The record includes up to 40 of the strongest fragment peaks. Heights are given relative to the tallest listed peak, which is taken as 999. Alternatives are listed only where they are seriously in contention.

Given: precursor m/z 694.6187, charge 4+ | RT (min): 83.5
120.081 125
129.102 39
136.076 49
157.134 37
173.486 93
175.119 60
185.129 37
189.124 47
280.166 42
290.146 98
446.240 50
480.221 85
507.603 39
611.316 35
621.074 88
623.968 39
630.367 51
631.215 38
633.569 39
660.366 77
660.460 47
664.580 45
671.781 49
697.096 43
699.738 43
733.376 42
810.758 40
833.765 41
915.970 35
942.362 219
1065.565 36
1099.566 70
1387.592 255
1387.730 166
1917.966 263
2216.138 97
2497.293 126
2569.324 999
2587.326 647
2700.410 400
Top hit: FQQFRKSKENNIFYSPISITSALG, 0.60
Precursor neutral mass: 2774.446 Da
Peak annotations: 120.081 (imm(F)), 136.076 (imm(Y)), 157.134 (AL-CO internal), 185.129 (AL internal), 189.124 (y2), 507.603 (b12+++), 915.970 (b14++), 1099.566 (b18-NH3++), 1917.966 (b15), 2569.324 (b22-H2O), 2587.326 (b22), 2700.410 (b23)

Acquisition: The biological source of the sample is Homo sapiens. Recorded for this sample: run type: fraction series; strain: SK-N-MC expressing HLA-A*02:01; material: cells; health: Ewing sarcoma; treatment: untreated; extract: HLA class I peptides (bb7.2 immunoprecipitation); fraction: 9. Was there a digestion step? No, the peptides were measured without protease treatment. The measurements were made on Orbitrap Fusion.